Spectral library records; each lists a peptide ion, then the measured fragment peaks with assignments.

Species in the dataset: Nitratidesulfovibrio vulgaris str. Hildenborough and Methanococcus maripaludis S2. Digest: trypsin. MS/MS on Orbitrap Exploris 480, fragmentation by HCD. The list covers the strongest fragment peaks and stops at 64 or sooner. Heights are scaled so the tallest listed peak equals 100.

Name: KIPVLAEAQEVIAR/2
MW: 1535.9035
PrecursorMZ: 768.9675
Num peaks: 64
104.053 4
110.072 22
120.081 23
129.103 91
136.076 15
147.114 9
169.134 35 internal PV-CO
175.120 10 y_1+
197.130 39 internal PV
197.164 6
199.181 5
200.140 5
226.121 5
233.166 8
242.187 10 b_2+
244.096 6
246.157 5 y_2+
248.162 11
261.161 8
267.150 6
285.135 11
295.146 24
310.214 24 internal IPV
315.205 7
359.243 5 y_3+
361.246 15
381.252 11 internal PVLA
408.230 33
458.311 5 y_4+
472.231 4
474.332 11
500.226 5
510.295 10 internal PVLAE
518.272 7
521.315 6
550.312 4 y_10++
581.336 5 b_11-NH3++
587.358 7 y_5+
622.358 5
631.361 5
648.373 80 y_12++
704.918 6 y_13++
715.418 13 y_6+
718.388 15
750.467 5
786.452 28 y_7+
787.465 7
831.471 11
902.516 9
903.472 8
915.496 37 y_8+
931.551 5
986.532 66 y_9+
1002.576 6
1010.044 6
1010.542 10
1031.557 7
1046.528 6
1099.617 72 y_10+
1146.577 13
1179.526 5
1198.690 15 y_11+
1293.654 6
1295.739 100 y_12+
Confidence in the match: 99%

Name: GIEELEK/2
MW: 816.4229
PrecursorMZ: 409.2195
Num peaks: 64
102.055 6 imm E
104.053 5
120.081 5
129.102 33 y_1-H2O+
130.087 5 y_1-NH3+
136.076 5
143.118 100 a_2+
147.113 14 y_1+
158.093 4
169.134 14
171.113 15 b_2+
173.093 6
173.129 5
175.119 21
183.114 4
186.124 5
197.129 3
199.181 4
200.141 4
201.124 6
207.113 5
211.109 4
217.138 9
228.134 15
235.107 3
237.125 5
240.136 4
243.135 4
258.146 10 y_2-H2O+
259.093 9
276.156 13 y_2+
279.099 4
296.124 10
316.151 3
321.672 4
335.177 3
335.671 5
344.676 9
346.178 5
354.167 5 internal IEE-H2O
372.180 4 internal IEE
377.191 5
377.683 3
386.193 38
389.238 14 y_3+
391.200 4
392.189 6
400.190 22
492.206 3
500.272 3 y_4-H2O+
518.283 12 y_4+
573.290 26
589.334 3
590.334 4
606.253 3
617.355 7
629.314 18 y_5-H2O+
631.315 21
632.330 9
646.374 7
647.324 64 y_5+
688.341 3
704.375 15
719.384 8
Confidence in the match: 98%

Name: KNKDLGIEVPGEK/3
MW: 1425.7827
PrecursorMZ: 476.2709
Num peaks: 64
102.055 8 imm E
104.053 6
110.072 7
120.081 21
129.103 52 y_1-H2O+
130.087 14 y_1-NH3+
136.076 6
143.118 11
147.113 21 y_1+
171.150 6
173.129 9
175.119 6
201.123 7
215.140 24 internal IE-CO
215.619 13 y_4++
226.119 6 b_2-NH3+
240.134 6
243.134 18 internal IE
245.133 5
258.144 6 y_2-H2O+
260.108 7
275.209 5
276.163 7
277.671 5
284.125 15 internal PGE
286.141 6 internal DLG
314.693 6
329.157 26
333.178 9 y_3+
362.722 19
371.236 40
390.201 5
409.733 5
410.227 6
412.218 6 y_4-H2O+
422.280 5
430.231 100 y_4+
435.755 7
449.754 9 b_8++
467.245 6
468.257 5 b_4-H2O+
470.594 13 precursor-NH3+++
486.271 5 b_4+
526.272 5
529.304 32 y_5+
593.390 9
639.350 8 b_6-NH3+
640.333 8 y_6-H2O+
641.351 5
649.853 6 y_12++
656.373 16 b_6+
658.342 40 y_6+
692.375 12
707.410 15
708.413 45
769.470 5
771.431 6 y_7+
819.450 10
822.437 5
828.448 9 y_8+
836.455 6
837.457 42
898.504 10 b_8+
997.582 5 b_9+
Confidence in the match: 99%

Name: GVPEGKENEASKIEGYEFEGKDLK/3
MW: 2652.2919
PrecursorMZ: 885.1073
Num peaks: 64
120.081 5 imm F
129.102 40 a_2+
130.087 5 y_1-NH3+
147.113 14 y_1+
157.098 6 b_2+
157.134 13
185.129 11
199.108 4
227.103 8
259.093 5
260.197 13 y_2+
294.182 23
314.172 6
393.251 7
412.220 6 internal PEGK
443.216 12
522.294 5
535.760 16
560.340 5 y_5+
574.255 5
592.303 11
656.825 11
664.809 6
689.790 7
703.299 7
720.323 5
729.329 16
738.369 9
757.712 5
766.865 4
775.352 5
784.361 5
784.858 7
793.850 31
827.081 9
831.391 8
833.082 100
834.054 11
836.452 6 y_7+
850.393 5
853.399 7
855.388 5
876.906 14
940.429 28 b_9+
942.417 4
965.495 5 y_8+
1033.451 7
1043.515 7 y_18++
1068.524 21
1119.519 12
1128.556 4 y_9+
1136.068 13 y_20++
1185.581 14 y_10+
1197.567 22 b_22++
1200.584 5 y_21++
1249.115 22 y_22++
1314.624 12 y_11+
1328.607 14
1378.573 12
1427.712 5 y_12+
1457.650 7
1477.639 12
1586.685 7
1624.698 4
Confidence in the match: 99%